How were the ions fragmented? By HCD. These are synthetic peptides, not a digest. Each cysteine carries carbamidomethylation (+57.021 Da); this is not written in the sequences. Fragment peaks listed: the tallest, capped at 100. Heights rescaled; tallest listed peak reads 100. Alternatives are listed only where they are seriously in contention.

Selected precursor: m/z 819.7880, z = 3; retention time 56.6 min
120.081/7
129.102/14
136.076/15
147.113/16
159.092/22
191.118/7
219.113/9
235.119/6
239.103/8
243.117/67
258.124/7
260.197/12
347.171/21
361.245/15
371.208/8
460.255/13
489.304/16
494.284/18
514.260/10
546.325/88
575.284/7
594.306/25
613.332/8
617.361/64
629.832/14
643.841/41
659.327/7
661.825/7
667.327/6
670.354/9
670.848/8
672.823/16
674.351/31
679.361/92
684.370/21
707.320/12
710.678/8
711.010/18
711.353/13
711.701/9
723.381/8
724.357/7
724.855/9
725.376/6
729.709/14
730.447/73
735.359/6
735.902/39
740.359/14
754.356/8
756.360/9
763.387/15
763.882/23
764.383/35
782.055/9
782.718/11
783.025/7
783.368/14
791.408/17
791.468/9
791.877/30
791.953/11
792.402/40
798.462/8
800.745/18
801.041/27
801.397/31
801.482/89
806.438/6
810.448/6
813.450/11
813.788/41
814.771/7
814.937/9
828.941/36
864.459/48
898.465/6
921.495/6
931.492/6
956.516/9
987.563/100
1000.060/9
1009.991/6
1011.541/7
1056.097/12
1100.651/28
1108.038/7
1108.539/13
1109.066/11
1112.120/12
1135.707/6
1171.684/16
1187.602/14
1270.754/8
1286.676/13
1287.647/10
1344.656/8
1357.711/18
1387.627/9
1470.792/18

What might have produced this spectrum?
AFQIDVKEQGAVALWALAGQTLK
Reliability: 0.99

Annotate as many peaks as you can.
y9 987.563
b13++ 679.361
y8 801.482
y5 546.325
y7 730.447
y6 617.361
b16++ 864.459
b12++ 643.841
precursor-H2O+++ 813.788
b14++ 735.902
b15++ 828.941
b6 674.351
y10 1100.651
b11++ 594.306
immonium W 159.092
b3 347.171
b13 1357.711
b14 1470.792
y9++ 494.284
y11 1171.684
y1 147.113
y4 489.304
y3 361.245
b11 1187.602
y1-H2O 129.102
b12 1286.676
b4 460.255
y2 260.197
y20++ 1056.097
b18++ 956.516
b2 219.113
b13-H2O++ 670.354
y12 1270.754
internal-ALW 371.208
b13-NH3++ 670.848
internal-WA 258.124
a2 191.118
b5 575.284
immonium F 120.081
b8 931.492

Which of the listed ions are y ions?
y1, y2, y3, y4, y5, y6, y7, y8, y9, y10, y11, y12 and y20.

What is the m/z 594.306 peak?
The signal at m/z 594.306 is annotated b11++: the first 11 residues (AFQIDVKEQGA), charge 2+.

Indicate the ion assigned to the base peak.
m/z 987.563: y9, the last 9 residues (WALAGQTLK), charge 1+.

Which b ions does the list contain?
b2, b3, b4, b5, b6, b8, b11, b12, b13, b14, b15, b16 and b18.